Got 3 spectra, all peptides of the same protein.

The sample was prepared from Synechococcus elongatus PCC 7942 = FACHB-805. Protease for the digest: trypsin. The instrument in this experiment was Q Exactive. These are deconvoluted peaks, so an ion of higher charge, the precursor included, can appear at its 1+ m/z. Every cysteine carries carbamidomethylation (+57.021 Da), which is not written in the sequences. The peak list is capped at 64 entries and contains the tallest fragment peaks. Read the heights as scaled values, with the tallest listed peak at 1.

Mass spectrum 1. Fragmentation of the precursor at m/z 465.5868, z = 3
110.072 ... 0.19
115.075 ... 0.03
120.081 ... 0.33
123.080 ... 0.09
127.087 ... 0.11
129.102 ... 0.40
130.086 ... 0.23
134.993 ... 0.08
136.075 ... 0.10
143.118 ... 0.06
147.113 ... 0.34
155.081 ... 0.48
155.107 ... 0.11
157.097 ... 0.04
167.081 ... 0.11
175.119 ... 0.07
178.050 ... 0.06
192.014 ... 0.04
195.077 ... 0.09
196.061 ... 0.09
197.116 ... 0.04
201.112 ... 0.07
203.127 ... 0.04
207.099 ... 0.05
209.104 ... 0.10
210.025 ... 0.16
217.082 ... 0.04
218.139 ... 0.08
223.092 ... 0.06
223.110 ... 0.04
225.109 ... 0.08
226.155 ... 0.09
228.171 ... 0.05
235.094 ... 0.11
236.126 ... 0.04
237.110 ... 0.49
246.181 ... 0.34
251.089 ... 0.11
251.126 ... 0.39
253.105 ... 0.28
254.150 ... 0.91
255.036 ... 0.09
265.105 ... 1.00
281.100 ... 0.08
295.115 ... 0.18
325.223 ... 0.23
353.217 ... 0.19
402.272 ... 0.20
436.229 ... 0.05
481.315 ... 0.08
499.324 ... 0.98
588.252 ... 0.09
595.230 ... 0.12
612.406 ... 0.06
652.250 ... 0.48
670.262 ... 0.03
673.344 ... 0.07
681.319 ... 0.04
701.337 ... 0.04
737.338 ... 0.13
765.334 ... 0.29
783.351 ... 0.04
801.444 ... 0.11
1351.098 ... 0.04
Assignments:
147.11	y1 +K
246.18	y2 +V
402.27	y4 +GV
499.32	y5 +P
612.41	y6 +L
670.26	b6
783.35	b7 +L
129.10	y1-H2O
130.09	y1-NH3
228.17	y2-H2O
595.23	b5-H2O
652.25	b6-H2O
765.33	b7-H2O
254.15	int(PGV)
353.22	int(PGVV)
436.23	int(HQGL)
110.07	imm(H)
Top hit: EM[+15.9949]AHQGLLPGVVK
Posterior probability: 98%

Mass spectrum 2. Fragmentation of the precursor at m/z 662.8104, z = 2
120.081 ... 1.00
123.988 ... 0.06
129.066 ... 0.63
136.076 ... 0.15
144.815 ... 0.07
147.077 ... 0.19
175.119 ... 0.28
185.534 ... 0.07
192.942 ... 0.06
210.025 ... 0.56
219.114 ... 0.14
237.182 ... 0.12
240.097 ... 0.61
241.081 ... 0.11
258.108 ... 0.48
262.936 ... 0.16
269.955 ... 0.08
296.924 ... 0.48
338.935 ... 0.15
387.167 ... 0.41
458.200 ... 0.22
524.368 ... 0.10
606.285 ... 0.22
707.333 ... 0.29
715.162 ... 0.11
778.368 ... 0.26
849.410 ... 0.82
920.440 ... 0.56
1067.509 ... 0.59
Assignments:
175.12	y1 +R
606.29	y5
707.33	y6 +T
778.37	y7 +A
849.41	y8 +A
920.44	y9 +A
1067.51	y10 +F
258.11	b2 +EQ
240.10	b2-H2O
241.08	b2-NH3
387.17	b3-H2O
458.20	b4-H2O
219.11	int(FA)
120.08	imm(F)
Top hit: EQFAAATSQSER
Posterior probability: 99%

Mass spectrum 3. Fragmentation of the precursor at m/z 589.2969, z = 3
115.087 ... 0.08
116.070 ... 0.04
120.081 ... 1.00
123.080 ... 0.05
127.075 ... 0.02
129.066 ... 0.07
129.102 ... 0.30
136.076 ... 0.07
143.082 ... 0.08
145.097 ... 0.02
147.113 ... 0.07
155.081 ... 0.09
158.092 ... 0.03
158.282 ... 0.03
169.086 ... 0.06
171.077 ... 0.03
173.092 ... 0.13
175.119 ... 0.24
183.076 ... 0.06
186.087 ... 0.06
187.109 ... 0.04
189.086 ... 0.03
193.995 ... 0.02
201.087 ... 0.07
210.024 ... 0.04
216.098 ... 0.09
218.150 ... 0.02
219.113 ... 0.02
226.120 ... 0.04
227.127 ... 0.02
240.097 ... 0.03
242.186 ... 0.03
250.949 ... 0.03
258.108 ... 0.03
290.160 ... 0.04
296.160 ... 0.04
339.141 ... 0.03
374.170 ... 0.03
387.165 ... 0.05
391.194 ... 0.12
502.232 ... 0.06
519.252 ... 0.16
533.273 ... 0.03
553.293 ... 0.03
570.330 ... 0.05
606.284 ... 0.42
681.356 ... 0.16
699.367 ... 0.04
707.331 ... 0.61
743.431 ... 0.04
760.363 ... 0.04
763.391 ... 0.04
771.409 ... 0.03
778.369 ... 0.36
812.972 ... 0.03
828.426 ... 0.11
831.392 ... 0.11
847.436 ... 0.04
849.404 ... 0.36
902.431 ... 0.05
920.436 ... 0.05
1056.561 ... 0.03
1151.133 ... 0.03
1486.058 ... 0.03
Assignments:
175.12	y1 +R
391.19	y3 +SE
519.25	y4 +Q
606.28	y5 +S
707.33	y6 +T
778.37	y7 +A
849.40	y8 +A
920.44	y9 +A
201.09	b2 +EA
699.37	b6
158.09	y1-NH3
374.17	y3-NH3
760.36	y7-H2O
831.39	y8-H2O
902.43	y9-H2O
183.08	b2-H2O
296.16	b3-H2O
553.29	b5-H2O
681.36	b6-H2O
828.43	b7-H2O
173.09	a2
115.09	int(AA-CO)
143.08	int(AA)
171.08	int(TS-H2O)
189.09	int(TS)
216.10	int(SQ)
219.11	int(FA)
240.10	int(EQ-H2O)
242.19	int(LK)
258.11	int(EQ)
533.27	int(KEQF)
120.08	imm(F)
Top hit: EALKEQFAAATSQSER
Posterior probability: 99%

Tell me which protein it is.
Small ribosomal subunit protein uS14 (rpsN, P52858, Synechococcus sp.).

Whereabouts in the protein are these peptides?
EALKEQFAAATSQSER (25-40), EQFAAATSQSER (29-40), EMAHQGLLPGVVK (85-97).

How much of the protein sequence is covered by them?
29% (29 of 100 residues).